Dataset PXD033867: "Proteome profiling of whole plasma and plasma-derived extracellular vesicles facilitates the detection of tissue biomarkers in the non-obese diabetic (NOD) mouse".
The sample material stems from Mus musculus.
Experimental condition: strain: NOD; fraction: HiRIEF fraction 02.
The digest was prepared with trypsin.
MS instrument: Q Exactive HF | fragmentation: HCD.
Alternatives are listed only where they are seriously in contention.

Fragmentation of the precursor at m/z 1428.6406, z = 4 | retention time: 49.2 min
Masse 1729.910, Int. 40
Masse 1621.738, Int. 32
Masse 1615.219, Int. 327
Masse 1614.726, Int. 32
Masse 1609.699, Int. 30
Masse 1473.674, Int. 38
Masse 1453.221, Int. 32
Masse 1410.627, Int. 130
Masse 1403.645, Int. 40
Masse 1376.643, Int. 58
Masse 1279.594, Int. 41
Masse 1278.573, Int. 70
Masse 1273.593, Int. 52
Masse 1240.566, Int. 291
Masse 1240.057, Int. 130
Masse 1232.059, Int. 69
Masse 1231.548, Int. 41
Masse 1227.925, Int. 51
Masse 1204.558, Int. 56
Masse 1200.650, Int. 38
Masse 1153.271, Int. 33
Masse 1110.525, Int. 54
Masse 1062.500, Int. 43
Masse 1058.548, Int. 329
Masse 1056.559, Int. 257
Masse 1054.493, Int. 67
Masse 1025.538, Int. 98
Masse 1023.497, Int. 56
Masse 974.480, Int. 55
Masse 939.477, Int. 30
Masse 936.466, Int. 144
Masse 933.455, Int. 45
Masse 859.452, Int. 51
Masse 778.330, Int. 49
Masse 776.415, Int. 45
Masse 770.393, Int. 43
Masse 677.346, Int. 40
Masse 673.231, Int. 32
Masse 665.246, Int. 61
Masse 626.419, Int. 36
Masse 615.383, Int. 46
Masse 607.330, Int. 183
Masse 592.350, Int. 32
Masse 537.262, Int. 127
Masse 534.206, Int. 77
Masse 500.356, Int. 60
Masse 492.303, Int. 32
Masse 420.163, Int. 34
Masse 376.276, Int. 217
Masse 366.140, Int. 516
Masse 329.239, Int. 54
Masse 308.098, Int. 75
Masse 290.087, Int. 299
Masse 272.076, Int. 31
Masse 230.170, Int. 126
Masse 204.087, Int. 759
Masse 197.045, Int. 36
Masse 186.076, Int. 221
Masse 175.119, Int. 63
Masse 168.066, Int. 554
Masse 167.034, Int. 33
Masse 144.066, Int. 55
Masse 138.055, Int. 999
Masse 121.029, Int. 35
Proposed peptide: no reliable match
Observed mass: 5710.533 Da